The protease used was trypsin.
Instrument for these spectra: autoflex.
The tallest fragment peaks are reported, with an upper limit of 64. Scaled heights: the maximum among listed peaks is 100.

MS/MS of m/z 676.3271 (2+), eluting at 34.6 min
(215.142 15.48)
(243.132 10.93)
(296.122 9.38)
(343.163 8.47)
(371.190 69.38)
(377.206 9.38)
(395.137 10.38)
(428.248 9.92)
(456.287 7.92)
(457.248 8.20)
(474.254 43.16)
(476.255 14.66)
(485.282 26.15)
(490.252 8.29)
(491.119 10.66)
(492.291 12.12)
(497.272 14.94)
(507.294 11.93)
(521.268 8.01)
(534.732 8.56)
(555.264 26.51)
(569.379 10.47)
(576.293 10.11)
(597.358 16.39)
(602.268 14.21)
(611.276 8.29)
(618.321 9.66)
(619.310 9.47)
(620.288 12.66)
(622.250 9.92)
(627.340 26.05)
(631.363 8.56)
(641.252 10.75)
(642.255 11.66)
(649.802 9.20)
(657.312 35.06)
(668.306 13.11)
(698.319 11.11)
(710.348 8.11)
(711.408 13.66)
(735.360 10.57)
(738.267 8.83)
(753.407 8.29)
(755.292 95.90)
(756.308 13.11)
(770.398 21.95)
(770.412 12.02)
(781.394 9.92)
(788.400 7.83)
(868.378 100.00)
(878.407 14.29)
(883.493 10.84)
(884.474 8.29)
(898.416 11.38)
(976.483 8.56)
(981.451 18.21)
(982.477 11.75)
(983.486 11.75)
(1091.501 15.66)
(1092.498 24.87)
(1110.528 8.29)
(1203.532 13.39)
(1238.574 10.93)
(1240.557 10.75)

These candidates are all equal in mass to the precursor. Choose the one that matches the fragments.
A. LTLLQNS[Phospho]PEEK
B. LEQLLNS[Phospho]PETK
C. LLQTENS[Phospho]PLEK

The peptide is LEQLLNS[Phospho]PETK (B). b and y ions matched: 2 for A, 13 for B and 2 for C.

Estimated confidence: firm, 99%
What each peak is: y3 = 377.21; y4 = 474.25; y5 = 641.25; y6 = 755.29; y7 = 868.38; y8 = 981.45; y9²⁺ = 555.26; y10 = 1238.57; b2 = 243.13; b3 = 371.19; b5 = 597.36; b6 = 711.41; b7 = 878.41; y6-H3PO4 = 657.31; y6-NH3 = 738.27; y7-H3PO4 = 770.40; y8-H3PO4 = 883.49; y9-H2O = 1091.50; y9-NH3 = 1092.50; y10-NH3²⁺ = 611.28; a2 = 215.14; p-H3PO4²⁺ = 627.34